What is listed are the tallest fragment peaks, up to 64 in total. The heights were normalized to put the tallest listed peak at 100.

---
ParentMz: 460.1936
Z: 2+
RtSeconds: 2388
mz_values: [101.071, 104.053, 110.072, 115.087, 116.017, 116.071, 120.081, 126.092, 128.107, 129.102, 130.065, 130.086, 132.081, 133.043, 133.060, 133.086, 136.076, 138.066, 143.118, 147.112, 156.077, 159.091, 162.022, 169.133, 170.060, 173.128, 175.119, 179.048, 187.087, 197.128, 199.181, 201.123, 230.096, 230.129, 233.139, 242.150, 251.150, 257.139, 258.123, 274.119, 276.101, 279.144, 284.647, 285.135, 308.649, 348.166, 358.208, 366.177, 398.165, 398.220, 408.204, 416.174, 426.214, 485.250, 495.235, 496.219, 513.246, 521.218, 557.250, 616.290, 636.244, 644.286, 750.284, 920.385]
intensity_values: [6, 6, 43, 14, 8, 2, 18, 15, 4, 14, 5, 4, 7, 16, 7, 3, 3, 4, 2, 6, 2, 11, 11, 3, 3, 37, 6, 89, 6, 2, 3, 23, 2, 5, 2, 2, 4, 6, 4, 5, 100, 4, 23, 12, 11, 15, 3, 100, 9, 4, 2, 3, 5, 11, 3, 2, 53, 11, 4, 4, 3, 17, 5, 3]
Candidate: DIHFMPC[Carbamidomethyl] [strong]
Molecular formula: C40H58N10O11S2
Precursor mass error: -0.2 ppm
Share of listed intensity explained: 64%
Bond coverage: 4 of 6
Neutral mass: 918.373 Da
Annotation:
mz,ion
104.053,imm M
110.072,imm H
120.081,imm F
133.043,imm C(cam)
179.048,y1
201.123,a2
251.150,int(IH)
257.139,int(HF-CO)
276.101,y2
285.135,int(HF)
348.166,b3-H2O
366.177,b3
398.220,int(IHF)
416.174,int(HFM)
485.250,a4
495.235,b4-H2O
513.246,b4
616.290,a5
644.286,b5

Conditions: Organism(s): Homo sapiens. Sample conditions: strain: SH-SY5Y; material: cells; genotype: TurboID-TDP43 wild type; extract: streptavidin pull-down. The sample was digested using trypsin. Spectra from Q Exactive, fragmentation method HCD.